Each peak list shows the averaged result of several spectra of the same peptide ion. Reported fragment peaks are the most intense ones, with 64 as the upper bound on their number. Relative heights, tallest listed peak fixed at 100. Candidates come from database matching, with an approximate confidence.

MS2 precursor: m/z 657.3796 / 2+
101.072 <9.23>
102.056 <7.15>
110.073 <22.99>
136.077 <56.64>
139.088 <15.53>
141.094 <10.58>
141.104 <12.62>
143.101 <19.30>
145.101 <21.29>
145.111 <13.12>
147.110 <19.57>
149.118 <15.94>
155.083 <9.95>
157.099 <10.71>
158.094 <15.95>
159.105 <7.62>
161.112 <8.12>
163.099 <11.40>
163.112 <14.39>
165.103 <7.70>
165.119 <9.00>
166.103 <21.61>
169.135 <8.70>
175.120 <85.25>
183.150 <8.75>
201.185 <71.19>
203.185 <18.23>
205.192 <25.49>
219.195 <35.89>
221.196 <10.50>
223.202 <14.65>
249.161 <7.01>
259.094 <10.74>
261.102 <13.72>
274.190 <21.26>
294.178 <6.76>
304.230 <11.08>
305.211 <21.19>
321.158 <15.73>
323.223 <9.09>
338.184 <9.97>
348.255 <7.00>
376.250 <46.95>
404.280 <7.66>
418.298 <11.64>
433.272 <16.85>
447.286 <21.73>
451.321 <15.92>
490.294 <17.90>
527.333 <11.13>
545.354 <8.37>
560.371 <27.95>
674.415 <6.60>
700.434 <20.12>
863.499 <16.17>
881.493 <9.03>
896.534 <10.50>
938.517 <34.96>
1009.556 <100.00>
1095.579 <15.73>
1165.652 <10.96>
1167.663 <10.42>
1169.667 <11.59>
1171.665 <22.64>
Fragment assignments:
ion	m/z
y1	175.120
y2	338.184
y7	881.493
y8	938.517
b1	376.250
b2	433.272
b3	490.294
b5	700.434
b6	863.499
y1-NH3	158.094
y2-NH3	321.158
a1	348.255
Imm-Y	136.077
intact tag	305.211
ID: (+304.21)-AGGPLYLYR [0.99]
Modified residues: an iTRAQ 8-plex tag on the N-terminus; Molecular formula: C55[13C]7H96N15[15N]O15; Monoisotopic mass: 1312.7446 Da; Intensity explained: 31%; Cleavages seen: 7 of 8; Protein: Bifunctional protein PutA (putA, P09546); Location: 1100-1108

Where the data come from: In terms of species, the sample is from Escherichia coli. The data were collected using HCD fragmentation.